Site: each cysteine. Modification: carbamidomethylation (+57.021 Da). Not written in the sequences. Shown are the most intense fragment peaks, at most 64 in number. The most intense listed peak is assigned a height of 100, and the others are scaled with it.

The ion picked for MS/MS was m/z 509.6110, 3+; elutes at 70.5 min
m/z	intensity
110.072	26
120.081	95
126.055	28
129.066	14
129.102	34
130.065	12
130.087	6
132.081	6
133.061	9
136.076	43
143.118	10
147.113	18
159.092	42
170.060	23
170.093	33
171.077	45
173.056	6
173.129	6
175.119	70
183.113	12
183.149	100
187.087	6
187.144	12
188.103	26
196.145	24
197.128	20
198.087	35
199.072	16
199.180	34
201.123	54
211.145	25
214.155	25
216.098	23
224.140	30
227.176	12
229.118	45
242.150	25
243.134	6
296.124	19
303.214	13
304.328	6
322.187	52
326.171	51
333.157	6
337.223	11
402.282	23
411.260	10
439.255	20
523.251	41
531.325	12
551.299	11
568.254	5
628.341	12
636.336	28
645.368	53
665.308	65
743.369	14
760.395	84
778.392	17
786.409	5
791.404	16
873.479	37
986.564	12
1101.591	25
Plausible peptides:
1. QSPIDLIDNEVKR - confident
Modified residues: none | Calculated mass: 1525.8100 Da | Cleavages seen: 10 of 12 | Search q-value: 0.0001 | Measured neutral mass: 1525.811 Da
Identified fragments: 175.119 (y1), 188.103 (a2), 198.087 (b2-H2O), 199.072 (b2-NH3), 216.098 (b2), 296.124 (b3-NH3), 303.214 (y2), 326.171 (internal PID), 402.282 (y3), 439.255 (internal PIDL), 523.251 (b5-H2O), 531.325 (y4), 551.299 (y9++), 628.341 (y5-NH3), 636.336 (b6-H2O), 645.368 (y5), 743.369 (y6-NH3), 760.395 (y6), 873.479 (y7), 986.564 (y8), 1101.591 (y9)

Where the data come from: The sample was digested using trypsin. The peptides were measured on Q Exactive.